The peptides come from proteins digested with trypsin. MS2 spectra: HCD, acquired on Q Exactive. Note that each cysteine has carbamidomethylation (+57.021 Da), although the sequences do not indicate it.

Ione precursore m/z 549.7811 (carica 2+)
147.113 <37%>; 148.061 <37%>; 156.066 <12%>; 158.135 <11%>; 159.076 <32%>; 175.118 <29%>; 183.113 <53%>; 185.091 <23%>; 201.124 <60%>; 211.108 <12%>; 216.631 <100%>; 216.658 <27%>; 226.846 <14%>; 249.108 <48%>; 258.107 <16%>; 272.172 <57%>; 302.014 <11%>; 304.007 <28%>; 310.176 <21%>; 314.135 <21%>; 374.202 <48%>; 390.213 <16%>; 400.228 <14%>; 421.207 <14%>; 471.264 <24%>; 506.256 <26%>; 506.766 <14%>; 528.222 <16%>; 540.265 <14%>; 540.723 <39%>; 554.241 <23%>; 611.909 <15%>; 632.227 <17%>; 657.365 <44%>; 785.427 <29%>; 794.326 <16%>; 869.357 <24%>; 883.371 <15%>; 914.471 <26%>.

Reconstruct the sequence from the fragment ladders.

The neutral mass of the precursor (m/z 549.7811, 2+) is 1097.548 Da.

For the y series, read from the C-terminus and start from water plus a proton (19.018):
y1 175.118: +156.100 = R
y2 272.172: +97.054 = P
y3 400.228: +128.056 = Q
y4 471.264: +71.036 = A
y6 657.365: +186.101 = tentatively S + V, order unknown
y7 785.427: +128.062 = Q
y8 914.471: +129.044 = E
Delta (MH+ - last y): 184.08 = tentatively P + S, order unknown

Here is the b series, read from the N-terminus and starting from a proton (1.007):
b2 185.091: +184.084 = tentatively P + S, order unknown
b3 314.135: +129.044 = E

These steps get as far as <gap 184.084>EQ<gap 186.101>AQPR, leaving the gaps open.

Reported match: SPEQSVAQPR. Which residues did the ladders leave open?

SP weighs 184.085, for the gap of 184.084.
SV weighs 186.100, for the gap of 186.101.
Its calculated mass is 1097.547 Da, and the precursor gives 1097.548.

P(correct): 99%
Marked peaks: 272.17 -> y2; 657.37 -> y6; 175.12 -> y1; 785.43 -> y7; 914.47 -> y8; 506.26 -> y9++; 471.26 -> y4; 185.09 -> b2; 314.14 -> b3; 400.23 -> y3